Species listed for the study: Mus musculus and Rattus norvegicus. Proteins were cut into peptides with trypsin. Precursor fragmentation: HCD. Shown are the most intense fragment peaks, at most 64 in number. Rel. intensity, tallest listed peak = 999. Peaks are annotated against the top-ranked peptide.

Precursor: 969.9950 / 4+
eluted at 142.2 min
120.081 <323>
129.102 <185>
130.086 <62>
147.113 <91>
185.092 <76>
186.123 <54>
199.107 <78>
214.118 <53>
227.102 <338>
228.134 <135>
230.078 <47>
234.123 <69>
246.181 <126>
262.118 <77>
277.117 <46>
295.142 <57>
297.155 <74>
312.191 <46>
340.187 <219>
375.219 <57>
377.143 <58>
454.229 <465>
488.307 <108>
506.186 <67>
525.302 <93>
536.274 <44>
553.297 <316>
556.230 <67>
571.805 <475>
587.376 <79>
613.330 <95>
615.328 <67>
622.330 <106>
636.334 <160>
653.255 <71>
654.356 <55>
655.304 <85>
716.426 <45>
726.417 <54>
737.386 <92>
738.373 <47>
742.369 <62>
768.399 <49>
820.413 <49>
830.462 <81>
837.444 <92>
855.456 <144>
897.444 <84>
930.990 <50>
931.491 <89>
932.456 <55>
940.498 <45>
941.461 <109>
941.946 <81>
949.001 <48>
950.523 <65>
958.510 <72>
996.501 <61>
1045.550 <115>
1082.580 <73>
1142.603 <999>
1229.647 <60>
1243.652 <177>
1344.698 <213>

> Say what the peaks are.
147.113  y1 +K
246.181  y2 +V
375.219  y3 +E
488.307  y4 +L
587.376  y5 +V
830.462  y7 +NE
958.510  y8 +Q
1045.550  y9 +S
1142.603  y10 +P
571.805  y10^2
1243.652  y11 +T
622.330  y11^2
1344.698  y12 +T
949.001  y17^2
742.369  b6
855.456  b7 +I
1082.580  b9 +IN
1229.647  b10 +F
615.328  b10^2
941.461  b15^2
129.102  y1-H2O
130.086  y1-NH3
613.330  y11-H2O^2
837.444  b7-H2O
950.523  b8-H2O
932.456  b15-H2O^2
185.092  PS internal
186.123  NV-CO internal
199.107  TP internal
214.118  NV internal
227.102  PE internal
228.134  NI internal
230.078  DN internal
234.123  NF-CO internal
262.118  NF internal
277.117  FE internal
295.142  FF internal
340.187  PEI internal
377.143  DNF internal
454.229  PEIN internal
506.186  FEDN internal
553.297  PEINV internal
556.230  PSQNE internal
655.304  PSQNEV internal
120.081  Imm-F

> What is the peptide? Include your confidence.
* ELKQENIINFFEDNFVPEINVTTPSQNEVLEVK (confidence 99%)

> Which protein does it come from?
Amphiphysin (Amph, Q7TQF7, Mus musculus), residues 314 to 346; it is shared, with other genes numbering 1.